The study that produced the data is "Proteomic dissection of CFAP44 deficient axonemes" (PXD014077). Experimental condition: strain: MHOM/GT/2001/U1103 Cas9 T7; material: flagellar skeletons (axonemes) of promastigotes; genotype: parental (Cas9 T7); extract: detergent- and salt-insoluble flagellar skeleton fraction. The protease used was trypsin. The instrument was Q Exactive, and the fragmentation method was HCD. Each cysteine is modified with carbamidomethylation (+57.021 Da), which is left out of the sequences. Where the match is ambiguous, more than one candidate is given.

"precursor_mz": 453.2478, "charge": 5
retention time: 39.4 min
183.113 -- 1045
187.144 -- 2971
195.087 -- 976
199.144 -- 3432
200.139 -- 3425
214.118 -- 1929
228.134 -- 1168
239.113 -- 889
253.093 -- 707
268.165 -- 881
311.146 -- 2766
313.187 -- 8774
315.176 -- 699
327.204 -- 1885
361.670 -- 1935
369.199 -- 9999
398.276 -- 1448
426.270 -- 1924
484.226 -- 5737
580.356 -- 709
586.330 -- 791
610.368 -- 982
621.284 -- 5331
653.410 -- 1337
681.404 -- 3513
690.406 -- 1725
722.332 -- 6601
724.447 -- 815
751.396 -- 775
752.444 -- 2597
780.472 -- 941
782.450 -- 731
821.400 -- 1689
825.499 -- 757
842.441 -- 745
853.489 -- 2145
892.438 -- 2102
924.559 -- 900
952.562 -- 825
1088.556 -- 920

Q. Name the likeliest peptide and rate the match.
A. VVNLYTATGRVPVAVTHDGHR
Probability correct: 0.99

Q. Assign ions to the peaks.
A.
195.09: int(GH)
199.14: b(2)
200.14: int(NL-CO)
214.12: int(VN)
228.13: int(NL)
239.11: int(TH)
253.09: int(HD)
268.17: int(PVA)
311.15: y(5) 2+
313.19: b(3)
315.18: int(TGR)
327.20: int(VNL)
361.67: y(6) 2+
369.20: y(3)
398.28: a(4)
426.27: b(4)
484.23: y(4)
621.28: y(5)
722.33: y(6)
751.40: y(14) 2+
821.40: y(7)
892.44: y(8)
1088.56: y(10)

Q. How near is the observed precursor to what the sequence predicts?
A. Error -0.1 ppm vs. calculated m/z 453.2479.